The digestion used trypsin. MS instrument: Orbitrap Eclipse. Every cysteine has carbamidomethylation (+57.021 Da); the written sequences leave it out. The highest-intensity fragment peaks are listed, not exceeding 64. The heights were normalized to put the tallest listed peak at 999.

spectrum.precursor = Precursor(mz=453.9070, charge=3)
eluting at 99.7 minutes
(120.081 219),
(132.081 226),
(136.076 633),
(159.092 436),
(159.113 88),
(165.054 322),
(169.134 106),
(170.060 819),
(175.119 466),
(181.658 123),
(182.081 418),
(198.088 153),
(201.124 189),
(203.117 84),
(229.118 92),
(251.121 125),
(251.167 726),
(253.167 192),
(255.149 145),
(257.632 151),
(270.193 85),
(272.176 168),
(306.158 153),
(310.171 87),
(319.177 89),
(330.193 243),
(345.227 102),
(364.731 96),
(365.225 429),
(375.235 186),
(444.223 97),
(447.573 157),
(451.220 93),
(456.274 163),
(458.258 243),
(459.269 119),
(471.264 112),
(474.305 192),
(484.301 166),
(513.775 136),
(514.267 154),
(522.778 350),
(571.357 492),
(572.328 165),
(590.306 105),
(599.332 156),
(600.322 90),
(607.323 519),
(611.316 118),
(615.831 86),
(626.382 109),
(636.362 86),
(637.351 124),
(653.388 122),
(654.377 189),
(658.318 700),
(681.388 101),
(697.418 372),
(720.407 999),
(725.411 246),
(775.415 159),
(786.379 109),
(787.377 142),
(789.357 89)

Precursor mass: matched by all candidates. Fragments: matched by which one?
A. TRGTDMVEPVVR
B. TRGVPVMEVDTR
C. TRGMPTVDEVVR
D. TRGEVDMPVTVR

D

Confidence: very strong
Fragment annotation:
| m/z | ion |
|---|---|
| 175.119 | y1 |
| 375.235 | y3 |
| 444.223 | b4 |
| 474.305 | y4 |
| 514.267 | y9-H2O^2 |
| 571.357 | y5 |
| 658.318 | b6 |
| 789.357 | b7 |